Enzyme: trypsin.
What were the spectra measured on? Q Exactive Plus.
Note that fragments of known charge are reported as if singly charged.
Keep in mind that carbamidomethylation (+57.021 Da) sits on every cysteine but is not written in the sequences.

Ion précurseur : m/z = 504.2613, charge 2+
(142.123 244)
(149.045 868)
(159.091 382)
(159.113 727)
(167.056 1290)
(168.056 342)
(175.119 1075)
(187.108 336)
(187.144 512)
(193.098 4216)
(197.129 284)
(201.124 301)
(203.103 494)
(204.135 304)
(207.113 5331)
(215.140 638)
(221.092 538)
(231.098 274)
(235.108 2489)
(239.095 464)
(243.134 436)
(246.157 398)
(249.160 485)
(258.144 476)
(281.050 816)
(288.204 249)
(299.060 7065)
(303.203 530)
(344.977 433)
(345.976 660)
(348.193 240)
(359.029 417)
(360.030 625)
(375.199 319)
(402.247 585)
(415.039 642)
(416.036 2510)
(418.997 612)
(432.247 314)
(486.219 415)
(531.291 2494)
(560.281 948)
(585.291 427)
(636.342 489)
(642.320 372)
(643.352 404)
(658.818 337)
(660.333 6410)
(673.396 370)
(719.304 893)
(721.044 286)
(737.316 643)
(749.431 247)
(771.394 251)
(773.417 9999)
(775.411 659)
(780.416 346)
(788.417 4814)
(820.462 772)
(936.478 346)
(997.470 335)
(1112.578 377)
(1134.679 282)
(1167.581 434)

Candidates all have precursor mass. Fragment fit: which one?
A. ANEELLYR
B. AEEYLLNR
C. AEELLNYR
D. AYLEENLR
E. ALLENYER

Answer: D

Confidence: 99%
Fragment assignments:
| m/z | ion |
|---|---|
| 175.119 | y1 |
| 207.113 | a2 |
| 215.140 | internal LE-CO |
| 235.108 | b2 |
| 243.134 | internal LE |
| 288.204 | y2 |
| 348.193 | b3 |
| 402.247 | y3 |
| 486.219 | internal LEEN |
| 531.291 | y4 |
| 642.320 | y5-H2O |
| 660.333 | y5 |
| 773.417 | y6 |
| 936.478 | y7 |